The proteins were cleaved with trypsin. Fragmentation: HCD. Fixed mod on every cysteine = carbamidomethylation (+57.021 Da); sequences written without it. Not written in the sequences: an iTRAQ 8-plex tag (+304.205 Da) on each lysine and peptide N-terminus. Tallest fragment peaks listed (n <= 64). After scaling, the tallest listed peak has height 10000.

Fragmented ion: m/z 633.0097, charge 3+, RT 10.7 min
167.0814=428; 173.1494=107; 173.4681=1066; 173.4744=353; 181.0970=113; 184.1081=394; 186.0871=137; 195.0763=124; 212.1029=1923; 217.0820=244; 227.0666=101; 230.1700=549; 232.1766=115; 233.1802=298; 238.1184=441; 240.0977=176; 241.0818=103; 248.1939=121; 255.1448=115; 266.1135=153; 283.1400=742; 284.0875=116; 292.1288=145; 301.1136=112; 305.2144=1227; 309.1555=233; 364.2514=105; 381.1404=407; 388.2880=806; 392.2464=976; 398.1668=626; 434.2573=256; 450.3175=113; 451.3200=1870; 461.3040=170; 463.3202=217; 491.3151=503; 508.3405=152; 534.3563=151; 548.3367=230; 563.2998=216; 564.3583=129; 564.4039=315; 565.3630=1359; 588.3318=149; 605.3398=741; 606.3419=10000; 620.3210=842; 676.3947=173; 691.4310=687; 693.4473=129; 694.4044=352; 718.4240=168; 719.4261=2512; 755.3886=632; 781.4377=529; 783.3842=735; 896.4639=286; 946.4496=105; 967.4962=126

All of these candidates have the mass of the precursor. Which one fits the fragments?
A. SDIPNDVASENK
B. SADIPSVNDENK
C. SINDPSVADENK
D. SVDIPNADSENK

D: SVDIPNADSENK. Tally of matched b and y ions: 6 for A, 4 for B, 4 for C and 10 for D.

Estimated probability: 99%
Assignments: 184.1081 [PN-CO internal], 186.0871 [NA internal], 212.1029 [PN internal], 217.0820 [SE internal], 283.1400 [PNA internal], 301.1136 [NAD internal], 305.2144 [cleaved tag], 364.2514 [a1], 392.2464 [b1], 398.1668 [PNAD internal], 451.3200 [y1], 463.3202 [a2], 491.3151 [b2], 548.3367 [y2-NH3], 565.3630 [y2], 588.3318 [b3-H2O], 606.3419 [b3], 676.3947 [y3-H2O], 691.4310 [a4], 694.4044 [y3], 719.4261 [b4], 781.4377 [y4], 896.4639 [y5], 967.4962 [y6]